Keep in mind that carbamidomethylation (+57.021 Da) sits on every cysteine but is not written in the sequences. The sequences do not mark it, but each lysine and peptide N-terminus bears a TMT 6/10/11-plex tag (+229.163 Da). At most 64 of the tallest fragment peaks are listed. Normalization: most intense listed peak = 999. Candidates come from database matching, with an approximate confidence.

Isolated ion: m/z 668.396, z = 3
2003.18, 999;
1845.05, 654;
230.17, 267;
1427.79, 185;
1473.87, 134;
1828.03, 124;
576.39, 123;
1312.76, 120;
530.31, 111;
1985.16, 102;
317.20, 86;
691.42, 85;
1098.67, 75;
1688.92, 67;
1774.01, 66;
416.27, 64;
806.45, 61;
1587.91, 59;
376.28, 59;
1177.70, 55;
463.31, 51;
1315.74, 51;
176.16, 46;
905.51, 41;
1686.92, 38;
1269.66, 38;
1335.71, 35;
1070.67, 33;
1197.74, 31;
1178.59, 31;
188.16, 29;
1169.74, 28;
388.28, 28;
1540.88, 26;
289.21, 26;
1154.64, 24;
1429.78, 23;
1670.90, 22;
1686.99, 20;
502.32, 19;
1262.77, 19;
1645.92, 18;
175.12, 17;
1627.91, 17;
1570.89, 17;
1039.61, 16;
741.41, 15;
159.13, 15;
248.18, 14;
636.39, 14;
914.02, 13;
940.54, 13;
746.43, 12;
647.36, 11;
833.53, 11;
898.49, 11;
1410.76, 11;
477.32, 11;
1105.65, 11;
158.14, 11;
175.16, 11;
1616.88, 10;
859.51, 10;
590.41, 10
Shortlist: {"SVNPNKVDDLSK": "99%"}
Modified residues: only the fixed ones; Calculated monoisotopic mass: 2002.1667 Da; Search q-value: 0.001; Taxon: Homo sapiens; Termini: one end was not made by the enzyme; Residues whose order the peaks leave open: P4-N5
Ion assignments:
230.17 → intact tag
289.21 → a1
317.20 → b1
376.28 → y1
388.28 → a2
416.27 → b2
463.31 → y2
502.32 → a3
530.31 → b3
576.39 → y3
691.42 → y4
741.41 → b5
806.45 → y5
898.49 → PNKVDD internal
905.51 → y6
1070.67 → a6
1098.67 → b6
1169.74 → a7
1197.74 → b7
1262.77 → y7
1312.76 → b8
1410.76 → b9-NH3
1427.79 → b9
1473.87 → y9
1540.88 → b10
1570.89 → y10-NH3
1587.91 → y10
1627.91 → b11
1686.99 → y11
2003.18 → parent

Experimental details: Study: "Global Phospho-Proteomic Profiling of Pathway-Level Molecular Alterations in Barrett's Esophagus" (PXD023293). Material from Homo sapiens was analysed. Enzymatic digestion was performed using trypsin. Measured on Q Exactive HF-X. Peaks come from MaxQuant's processed lists, in which most multiply charged fragments are given as 1+.